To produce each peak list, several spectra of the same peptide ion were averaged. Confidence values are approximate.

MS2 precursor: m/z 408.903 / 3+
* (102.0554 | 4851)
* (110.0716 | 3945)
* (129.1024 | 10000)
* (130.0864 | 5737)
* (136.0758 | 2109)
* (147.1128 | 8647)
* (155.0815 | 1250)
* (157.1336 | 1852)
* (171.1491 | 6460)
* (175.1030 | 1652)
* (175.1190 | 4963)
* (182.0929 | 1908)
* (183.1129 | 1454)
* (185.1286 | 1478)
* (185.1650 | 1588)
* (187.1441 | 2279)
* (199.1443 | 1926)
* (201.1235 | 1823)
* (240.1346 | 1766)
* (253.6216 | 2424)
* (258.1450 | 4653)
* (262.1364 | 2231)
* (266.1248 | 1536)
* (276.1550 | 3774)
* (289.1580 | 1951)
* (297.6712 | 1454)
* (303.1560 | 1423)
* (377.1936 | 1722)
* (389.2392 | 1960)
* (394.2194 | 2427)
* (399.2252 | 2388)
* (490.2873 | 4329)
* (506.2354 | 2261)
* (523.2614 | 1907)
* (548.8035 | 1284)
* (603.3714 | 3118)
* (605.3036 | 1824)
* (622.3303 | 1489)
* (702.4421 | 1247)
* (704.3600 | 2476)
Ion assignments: 147.1128 -> y1; 276.1550 -> y2; 389.2392 -> y3; 490.2873 -> y4; 603.3714 -> y5; 702.4421 -> y6; 548.8035 -> y10++; 394.2194 -> b4; 523.2614 -> b5; 262.1364 -> b5++; 622.3303 -> b6; 129.1024 -> y1-H2O; 130.0864 -> y1-NH3; 258.1450 -> y2-H2O; 183.1129 -> b2-NH3; 240.1346 -> b3-NH3; 377.1936 -> b4-NH3; 506.2354 -> b5-NH3; 253.6216 -> b5-NH3++; 605.3036 -> b6-NH3; 303.1560 -> b6-NH3++; 266.1248 -> AGH internal; 102.0554 -> immonium E; 110.0716 -> immonium H
Match: KAGHEVITIEK (prob. 99%)
Chemical formula: C54H93N15O17 | Monoisotopic mass: 1223.6874 Da | Share of listed intensity explained: 67% | Bonds covered: 8 of 10 | Source protein: Protein/nucleic acid deglycase 2 (yhbO, P45470) | Residues: 27-37 | Taxon: Escherichia coli

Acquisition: The sample comes from Escherichia coli. The fragmentation method was HCD.